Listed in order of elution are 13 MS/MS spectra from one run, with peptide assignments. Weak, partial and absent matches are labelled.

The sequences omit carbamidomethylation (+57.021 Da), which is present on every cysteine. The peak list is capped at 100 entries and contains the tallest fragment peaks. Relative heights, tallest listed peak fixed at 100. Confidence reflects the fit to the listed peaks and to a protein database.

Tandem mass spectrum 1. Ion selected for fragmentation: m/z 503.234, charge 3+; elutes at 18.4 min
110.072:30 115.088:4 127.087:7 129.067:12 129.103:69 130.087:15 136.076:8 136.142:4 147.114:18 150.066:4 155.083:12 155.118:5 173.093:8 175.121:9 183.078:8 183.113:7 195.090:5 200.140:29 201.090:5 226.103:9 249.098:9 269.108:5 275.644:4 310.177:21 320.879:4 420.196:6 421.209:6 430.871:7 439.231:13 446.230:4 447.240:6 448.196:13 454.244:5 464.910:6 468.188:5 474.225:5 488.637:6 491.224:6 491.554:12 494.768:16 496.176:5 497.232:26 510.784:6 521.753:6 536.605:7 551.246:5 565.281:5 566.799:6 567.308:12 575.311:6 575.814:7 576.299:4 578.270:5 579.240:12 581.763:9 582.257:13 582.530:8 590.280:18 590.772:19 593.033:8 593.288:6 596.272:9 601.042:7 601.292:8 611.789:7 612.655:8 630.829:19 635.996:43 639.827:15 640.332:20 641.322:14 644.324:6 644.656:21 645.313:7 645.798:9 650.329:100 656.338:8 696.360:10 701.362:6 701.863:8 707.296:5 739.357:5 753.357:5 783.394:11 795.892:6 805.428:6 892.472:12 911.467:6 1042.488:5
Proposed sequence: EAQHMQSEKEYK
Confidence in the match: 99%
Formula: C63H98N18O23S
Monoisotopic mass: 1506.6773 Da
Intensity explained: 34%
Bond coverage: 8 of 11
Protein: Nebulin isoform X1 (NEB, A0ABM5F1Q5)
Order not fixed by the main ion series: E1-A2, M5-Q6, K9-E10
Peak labels: 110.072 imm H, 129.103 y1-H2O, 130.087 y1-NH3, 136.076 imm Y, 147.114 y1, 173.093 a2, 183.078 b2-H2O, 201.090 b2, 275.644 y4-NH3++, 310.177 y2, 421.209 y3-H2O, 448.196 b4-H2O, 474.225 int SEKE, 497.232 precursor-H2O+++, 521.753 y8++, 567.308 y4, 579.240 b5-H2O, 581.763 y9-NH3++, 590.280 y9++, 645.313 y10-H2O++, 645.798 y10-NH3++, 696.360 y5, 707.296 b6-H2O, 783.394 y6, 1042.488 y8

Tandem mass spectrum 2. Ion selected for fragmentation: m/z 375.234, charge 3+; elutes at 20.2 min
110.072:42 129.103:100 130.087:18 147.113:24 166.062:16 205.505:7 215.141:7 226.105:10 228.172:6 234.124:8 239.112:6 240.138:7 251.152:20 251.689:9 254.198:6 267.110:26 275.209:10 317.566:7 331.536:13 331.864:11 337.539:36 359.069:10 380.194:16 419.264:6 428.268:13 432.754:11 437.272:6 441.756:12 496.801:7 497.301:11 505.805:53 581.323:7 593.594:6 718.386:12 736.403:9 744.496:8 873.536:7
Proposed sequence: LHEEVKKLK
Confidence in the match: 90%
Formula: C51H90N14O14
Monoisotopic mass: 1122.6761 Da
Intensity explained: 71%
Bond coverage: 6 of 8
Protein: Centrosomal protein of 290 kDa (CEP290, A0ABM5GFH0)
Order not fixed by the main ion series: E4-K6
Peak labels: 110.072 imm H, 129.103 y1-H2O, 130.087 y1-NH3, 147.113 y1, 228.172 int VK, 251.152 b2, 267.110 int HE, 337.539 y8+++, 380.194 b3, 428.268 y7-H2O++, 432.754 b7++, 437.272 y7++, 496.801 y8-H2O++, 505.805 y8++, 718.386 b6-H2O, 736.403 b6, 744.496 y6, 873.536 y7

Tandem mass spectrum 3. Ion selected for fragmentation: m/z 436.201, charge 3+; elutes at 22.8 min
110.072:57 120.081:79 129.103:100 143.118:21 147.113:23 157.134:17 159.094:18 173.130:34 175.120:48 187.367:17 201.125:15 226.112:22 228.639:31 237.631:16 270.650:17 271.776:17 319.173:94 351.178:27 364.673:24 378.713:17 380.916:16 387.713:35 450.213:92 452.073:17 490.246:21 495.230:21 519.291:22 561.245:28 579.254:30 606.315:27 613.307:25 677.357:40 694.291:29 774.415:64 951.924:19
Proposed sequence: HKAFEDEMSGR
Confidence in the match: 85%
Formula: C54H83N17O19S
Monoisotopic mass: 1305.5772 Da
Intensity explained: 43%
Bond coverage: 5 of 10
Order not fixed by the main ion series: H1-E5, S9-G10
Peak labels: 110.072 imm H, 120.081 imm F, 175.120 y1, 319.173 y3, 364.673 b6++, 450.213 y4, 561.245 y5-H2O, 579.254 y5, 613.307 b5, 694.291 y6

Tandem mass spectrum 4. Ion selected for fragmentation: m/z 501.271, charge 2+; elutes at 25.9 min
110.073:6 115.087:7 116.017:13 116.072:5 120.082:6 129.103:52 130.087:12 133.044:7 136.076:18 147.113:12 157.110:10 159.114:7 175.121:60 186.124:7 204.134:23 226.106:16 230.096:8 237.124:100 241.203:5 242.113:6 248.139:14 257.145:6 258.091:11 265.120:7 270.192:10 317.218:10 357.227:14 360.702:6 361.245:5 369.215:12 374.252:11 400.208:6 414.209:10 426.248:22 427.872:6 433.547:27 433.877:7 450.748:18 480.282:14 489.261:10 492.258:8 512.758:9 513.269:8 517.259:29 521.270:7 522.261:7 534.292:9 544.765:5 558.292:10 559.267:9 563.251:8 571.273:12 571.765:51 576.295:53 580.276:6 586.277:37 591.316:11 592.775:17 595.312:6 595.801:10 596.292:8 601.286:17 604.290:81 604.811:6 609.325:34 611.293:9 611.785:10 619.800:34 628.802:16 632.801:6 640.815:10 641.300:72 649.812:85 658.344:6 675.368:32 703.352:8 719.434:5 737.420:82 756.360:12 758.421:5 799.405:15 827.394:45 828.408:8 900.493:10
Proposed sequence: TYKEYLGK
Confidence in the match: 98%
Formula: C47H72N10O14
Monoisotopic mass: 1000.5229 Da
Intensity explained: 29%
Bond coverage: 7 of 7
Order not fixed by the main ion series: none
Peak labels: 129.103 y1-H2O, 130.087 y1-NH3, 136.076 imm Y, 147.113 y1, 186.124 y2-H2O, 204.134 y2, 237.124 a2, 265.120 b2, 317.218 y3, 360.702 y6-NH3++, 369.215 y6++, 450.748 y7++, 480.282 y4, 492.258 precursor-H2O++, 522.261 b4, 534.292 int KEYL, 591.316 y5-H2O, 609.325 y5, 737.420 y6, 900.493 y7

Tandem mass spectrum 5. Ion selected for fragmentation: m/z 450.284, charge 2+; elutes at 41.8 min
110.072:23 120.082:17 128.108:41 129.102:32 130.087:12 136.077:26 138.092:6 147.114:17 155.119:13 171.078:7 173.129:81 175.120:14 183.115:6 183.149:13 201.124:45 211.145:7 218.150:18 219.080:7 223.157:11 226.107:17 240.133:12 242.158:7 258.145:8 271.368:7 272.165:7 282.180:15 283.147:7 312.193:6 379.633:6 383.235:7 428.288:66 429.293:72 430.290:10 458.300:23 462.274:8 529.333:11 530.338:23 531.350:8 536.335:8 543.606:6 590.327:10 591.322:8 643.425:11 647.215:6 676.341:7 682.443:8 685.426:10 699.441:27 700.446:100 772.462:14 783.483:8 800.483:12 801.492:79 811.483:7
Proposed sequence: VTGLTPLAK
Confidence in the match: 95%
Formula: C41H74N10O12
Monoisotopic mass: 898.5488 Da
Intensity explained: 35%
Bond coverage: 7 of 8
Protein: Titin (TTN, A0ABM5EUM0)
Order not fixed by the main ion series: P6-L7
Peak labels: 129.102 y1-H2O, 130.087 y1-NH3, 147.114 y1, 173.129 a2, 183.115 b2-H2O, 201.124 b2, 218.150 y2, 240.133 b3-H2O, 258.145 b3, 282.180 int PLA, 312.193 int LTP, 428.288 y4, 529.333 y5, 699.441 y7, 800.483 y8

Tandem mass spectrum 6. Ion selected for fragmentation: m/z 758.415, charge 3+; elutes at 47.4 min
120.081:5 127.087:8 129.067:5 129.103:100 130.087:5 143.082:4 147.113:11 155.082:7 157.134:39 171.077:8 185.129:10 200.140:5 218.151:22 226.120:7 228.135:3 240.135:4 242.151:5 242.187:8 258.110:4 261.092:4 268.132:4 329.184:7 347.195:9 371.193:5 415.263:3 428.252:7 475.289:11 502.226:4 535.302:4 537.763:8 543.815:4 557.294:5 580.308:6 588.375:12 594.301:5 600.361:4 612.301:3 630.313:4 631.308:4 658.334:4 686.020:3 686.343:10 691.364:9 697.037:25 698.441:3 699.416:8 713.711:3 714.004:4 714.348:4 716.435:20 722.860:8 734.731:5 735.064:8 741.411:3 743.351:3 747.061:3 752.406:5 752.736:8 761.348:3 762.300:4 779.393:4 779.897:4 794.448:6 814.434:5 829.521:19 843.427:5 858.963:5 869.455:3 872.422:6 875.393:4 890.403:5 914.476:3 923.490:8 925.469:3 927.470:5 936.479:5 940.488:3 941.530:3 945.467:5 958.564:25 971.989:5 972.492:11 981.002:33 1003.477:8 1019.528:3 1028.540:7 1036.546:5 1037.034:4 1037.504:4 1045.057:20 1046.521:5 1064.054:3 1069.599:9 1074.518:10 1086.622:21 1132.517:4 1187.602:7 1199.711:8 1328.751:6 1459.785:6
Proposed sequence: not identified

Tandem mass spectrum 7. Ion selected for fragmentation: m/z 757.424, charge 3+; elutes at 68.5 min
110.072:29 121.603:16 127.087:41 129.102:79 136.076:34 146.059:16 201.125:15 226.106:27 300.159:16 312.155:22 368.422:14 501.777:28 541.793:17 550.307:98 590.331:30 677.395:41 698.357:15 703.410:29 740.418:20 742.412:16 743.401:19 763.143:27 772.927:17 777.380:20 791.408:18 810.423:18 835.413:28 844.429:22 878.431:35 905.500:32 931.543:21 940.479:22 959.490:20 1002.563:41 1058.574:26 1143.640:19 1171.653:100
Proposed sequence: [-17.0265]-QEPAPSLRPVLPPPSGGIRYR
Confidence in the match: 90%
Formula: C103H164N30O28
Monoisotopic mass: 2269.2331 Da
Intensity explained: 50%
Bond coverage: 7 of 20
Protein: Fibrinogen beta chain (FGB, A0A6J0SQ15)
Order not fixed by the main ion series: Q1-E2, P3-A4, P5-P9, P14-R21
Peak labels: 136.076 imm Y, 201.125 int SL, 501.777 y9++, 541.793 y10-NH3++, 550.307 y10++, 590.331 y4-NH3, 677.395 y19+++, 791.408 y7-NH3, 844.429 b8-H2O, 905.500 y8, 931.543 y17++, 959.490 b9, 1002.563 y9, 1058.574 b10, 1171.653 b11

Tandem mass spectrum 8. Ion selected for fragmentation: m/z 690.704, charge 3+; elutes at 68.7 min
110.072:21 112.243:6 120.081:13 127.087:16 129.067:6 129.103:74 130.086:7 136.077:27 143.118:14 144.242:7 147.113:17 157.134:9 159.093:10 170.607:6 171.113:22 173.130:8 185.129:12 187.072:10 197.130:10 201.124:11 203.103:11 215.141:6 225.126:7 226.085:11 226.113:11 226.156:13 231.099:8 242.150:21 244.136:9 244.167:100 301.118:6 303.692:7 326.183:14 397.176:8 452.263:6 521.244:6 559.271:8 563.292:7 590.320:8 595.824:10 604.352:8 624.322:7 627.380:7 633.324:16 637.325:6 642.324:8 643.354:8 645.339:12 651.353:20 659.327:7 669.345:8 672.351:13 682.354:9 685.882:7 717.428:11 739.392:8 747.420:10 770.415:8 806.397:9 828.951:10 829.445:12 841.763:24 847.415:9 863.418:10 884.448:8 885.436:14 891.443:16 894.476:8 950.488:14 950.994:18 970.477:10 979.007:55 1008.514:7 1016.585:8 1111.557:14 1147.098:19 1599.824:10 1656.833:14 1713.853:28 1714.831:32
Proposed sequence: IGGGEYLELRNPVIAEDPK
Confidence in the match: 90%
Formula: C92H148N24O30
Monoisotopic mass: 2069.0793 Da
Intensity explained: 39%
Bond coverage: 8 of 18
Protein: Titin (TTN, A0ABM5EUM0)
Order not fixed by the main ion series: G3-E5, L7-V13, A15-D17
Peak labels: 129.103 y1-H2O, 130.086 y1-NH3, 136.077 imm Y, 143.118 a2, 147.113 y1, 171.113 b2, 226.156 y2-H2O, 244.167 y2, 559.271 y5, 672.351 y6, 682.354 y12-NH3++, 747.420 y13++, 828.951 y14++, 829.445 y14++ 13C, 950.488 y17++, 950.994 y17++ 13C, 970.477 y18-NH3++, 979.007 y18++

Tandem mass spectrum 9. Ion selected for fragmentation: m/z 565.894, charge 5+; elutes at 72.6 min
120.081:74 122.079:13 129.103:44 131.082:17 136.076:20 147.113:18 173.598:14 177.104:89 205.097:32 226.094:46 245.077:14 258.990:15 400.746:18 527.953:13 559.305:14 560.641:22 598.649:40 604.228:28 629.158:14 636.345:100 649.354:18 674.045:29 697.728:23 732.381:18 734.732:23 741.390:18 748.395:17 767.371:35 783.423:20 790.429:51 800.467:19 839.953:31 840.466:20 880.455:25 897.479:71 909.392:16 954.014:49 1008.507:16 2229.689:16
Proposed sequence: GFGTDEQAIIDVVAHRSNDQRQQIK
Confidence in the match: 90%
Formula: C119H193N39O41
Monoisotopic mass: 2824.4216 Da
Intensity explained: 64%
Bond coverage: 10 of 24
Protein: Annexin (ANXA7, A0A6J0TH16)
Order not fixed by the main ion series: G1-F2, G3-D5, E6-Q7, V13-D19, Q20-I24
Peak labels: 120.081 imm F, 129.103 y1-H2O, 147.113 y1, 177.104 a2, 205.097 b2, 245.077 int DE, 400.746 y6++, 598.649 y15+++, 636.345 y16+++, 674.045 y17+++, 697.728 y18+++, 732.381 y12-NH3++, 783.423 y20+++, 790.429 y13++, 800.467 y6, 839.953 y14++, 897.479 y15++, 954.014 y16++

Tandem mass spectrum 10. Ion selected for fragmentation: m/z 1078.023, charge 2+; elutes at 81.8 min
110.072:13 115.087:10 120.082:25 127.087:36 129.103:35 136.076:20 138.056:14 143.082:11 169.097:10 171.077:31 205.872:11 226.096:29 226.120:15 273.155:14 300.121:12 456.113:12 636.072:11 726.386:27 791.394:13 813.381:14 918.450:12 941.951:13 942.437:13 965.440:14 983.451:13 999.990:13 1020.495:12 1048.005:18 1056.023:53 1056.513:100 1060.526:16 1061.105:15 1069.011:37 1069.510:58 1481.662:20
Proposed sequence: unknown

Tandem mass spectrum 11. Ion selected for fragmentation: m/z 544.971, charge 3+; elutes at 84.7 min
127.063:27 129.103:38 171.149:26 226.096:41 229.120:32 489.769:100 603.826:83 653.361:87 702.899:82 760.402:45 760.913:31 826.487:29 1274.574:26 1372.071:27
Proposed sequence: LDVVLDGWQLYRR
Confidence in the match: 90%
Formula: C75H117N21O20
Monoisotopic mass: 1631.8784 Da
Intensity explained: 64%
Bond coverage: 5 of 12
Protein: Apolipoprotein A-I-like (LOC110089446, A0A6J0V5P4)
Order not fixed by the main ion series: L5-D6, G7-R13
Peak labels: 229.120 b2, 489.769 y7++, 603.826 y9++, 653.361 y10++, 702.899 y11++, 760.402 y12++

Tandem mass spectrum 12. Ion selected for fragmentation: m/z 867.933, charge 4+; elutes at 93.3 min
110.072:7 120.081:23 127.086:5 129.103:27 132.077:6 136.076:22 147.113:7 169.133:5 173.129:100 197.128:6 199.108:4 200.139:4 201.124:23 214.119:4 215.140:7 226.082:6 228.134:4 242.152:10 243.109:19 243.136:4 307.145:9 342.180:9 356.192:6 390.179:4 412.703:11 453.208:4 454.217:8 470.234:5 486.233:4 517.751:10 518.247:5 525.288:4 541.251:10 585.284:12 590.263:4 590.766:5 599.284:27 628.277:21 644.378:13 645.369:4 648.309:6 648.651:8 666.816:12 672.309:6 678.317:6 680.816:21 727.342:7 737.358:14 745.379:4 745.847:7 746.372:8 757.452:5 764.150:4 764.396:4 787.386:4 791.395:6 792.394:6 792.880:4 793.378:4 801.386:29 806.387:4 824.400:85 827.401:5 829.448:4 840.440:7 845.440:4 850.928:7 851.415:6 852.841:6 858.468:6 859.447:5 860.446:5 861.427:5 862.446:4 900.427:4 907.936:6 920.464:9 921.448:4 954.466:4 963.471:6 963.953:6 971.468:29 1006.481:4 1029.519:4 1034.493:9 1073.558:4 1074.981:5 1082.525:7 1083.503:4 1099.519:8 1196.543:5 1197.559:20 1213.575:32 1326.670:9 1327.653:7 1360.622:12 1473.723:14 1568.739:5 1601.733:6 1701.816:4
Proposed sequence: SIPTVNEHLENYYLQVNQINQFPVSSFCK
Confidence in the match: 90%
Formula: C156H234N40O48S
Monoisotopic mass: 3467.6820 Da
Intensity explained: 54%
Bond coverage: 13 of 28
Protein: Lumican (LUM, A0A6J0SDF2)
Order not fixed by the main ion series: S1-I2, P3-V16, N17-Q18
Peak labels: 110.072 imm H, 120.081 imm F, 129.103 y1-H2O, 136.076 imm Y, 147.113 y1, 169.133 int PV-CO, 173.129 a2, 197.128 int PV, 199.108 int PT, 200.139 int QV-CO, 201.124 b2, 214.119 int VN, 215.140 int LE-CO, 228.134 int QV, 242.152 int LQ, 243.109 int NQ, 243.136 int LE, 307.145 y2, 342.180 int QVN, 356.192 int NQI, 390.179 int NQF, 412.703 y7++, 454.217 y3, 486.233 y8++, 541.251 y4, 628.277 y5, 727.342 y6, 806.387 y7-H2O, 824.400 y7, 861.427 b8-NH3, 971.468 y8, 1099.519 y9, 1196.543 y10-NH3, 1213.575 y10, 1326.670 y11, 1568.739 y13

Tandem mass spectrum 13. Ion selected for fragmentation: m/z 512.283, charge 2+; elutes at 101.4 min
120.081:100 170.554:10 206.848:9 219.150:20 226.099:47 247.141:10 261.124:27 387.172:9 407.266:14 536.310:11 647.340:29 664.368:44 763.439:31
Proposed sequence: [+42.0106]-AFVQEFLK
Confidence in the match: 90%
Formula: C50H74N10O13
Monoisotopic mass: 1022.5437 Da
Intensity explained: 71%
Bond coverage: 4 of 7
Protein: Annexin (ANXA1, A0ABM5FSE0)
Order not fixed by the main ion series: A1-F2, F6-K8
Peak labels: 120.081 imm F, 261.124 b2, 407.266 y3, 536.310 y4, 647.340 y5-NH3, 664.368 y5, 763.439 y6

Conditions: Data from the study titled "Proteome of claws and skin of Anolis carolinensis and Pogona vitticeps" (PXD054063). Organisms in this study: Anolis carolinensis and Pogona vitticeps. Sample details: material: back skin. The digestion used trypsin. The instrument in this experiment was Orbitrap Exploris 480; ions were fragmented by HCD.